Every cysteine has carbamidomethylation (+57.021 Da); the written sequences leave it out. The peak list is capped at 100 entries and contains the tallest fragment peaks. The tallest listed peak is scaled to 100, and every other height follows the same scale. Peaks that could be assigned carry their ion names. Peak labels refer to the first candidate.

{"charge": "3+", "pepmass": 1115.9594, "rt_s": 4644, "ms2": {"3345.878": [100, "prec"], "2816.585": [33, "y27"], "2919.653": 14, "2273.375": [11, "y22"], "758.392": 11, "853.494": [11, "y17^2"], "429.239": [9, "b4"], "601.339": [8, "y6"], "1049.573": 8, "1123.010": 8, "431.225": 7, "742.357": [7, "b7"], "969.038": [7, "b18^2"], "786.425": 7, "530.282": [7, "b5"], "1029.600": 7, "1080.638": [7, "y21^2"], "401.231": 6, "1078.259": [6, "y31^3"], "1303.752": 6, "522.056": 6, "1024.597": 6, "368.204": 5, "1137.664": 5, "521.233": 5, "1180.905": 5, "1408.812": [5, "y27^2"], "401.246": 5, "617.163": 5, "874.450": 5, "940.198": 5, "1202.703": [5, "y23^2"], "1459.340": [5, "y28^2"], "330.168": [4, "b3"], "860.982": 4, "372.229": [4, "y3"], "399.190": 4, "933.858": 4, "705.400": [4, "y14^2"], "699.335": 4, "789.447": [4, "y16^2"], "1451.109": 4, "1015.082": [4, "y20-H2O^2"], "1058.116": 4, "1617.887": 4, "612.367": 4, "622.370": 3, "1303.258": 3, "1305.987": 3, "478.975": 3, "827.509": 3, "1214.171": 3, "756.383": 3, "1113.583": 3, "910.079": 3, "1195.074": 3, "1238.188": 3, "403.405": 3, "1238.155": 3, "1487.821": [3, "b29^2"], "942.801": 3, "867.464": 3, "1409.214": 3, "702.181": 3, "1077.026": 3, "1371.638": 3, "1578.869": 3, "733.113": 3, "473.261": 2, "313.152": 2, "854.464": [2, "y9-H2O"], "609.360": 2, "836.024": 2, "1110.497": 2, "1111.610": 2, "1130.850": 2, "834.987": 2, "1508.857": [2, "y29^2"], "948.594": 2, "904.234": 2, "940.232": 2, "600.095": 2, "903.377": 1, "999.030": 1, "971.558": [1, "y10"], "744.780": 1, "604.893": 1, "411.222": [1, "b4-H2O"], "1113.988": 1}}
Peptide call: ISEVTPDSLMLLEVLKPAPEVLVLGTGATPQK
Assignment confidence: 0.90
Mods: none | Formula: C151H257N35O47S | Organism: Chlamydomonas reinhardtii | Precursor neutral mass: 3344.856 Da

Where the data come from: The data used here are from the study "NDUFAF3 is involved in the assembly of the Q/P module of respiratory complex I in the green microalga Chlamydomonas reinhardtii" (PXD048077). Sample species: Chlamydomonas reinhardtii. Sample conditions: material: purified mitochondria; extract: immunoprecipitation eluate. Proteolytic enzyme: trypsin. The mass spectrometer used for acquisition was Q Exactive.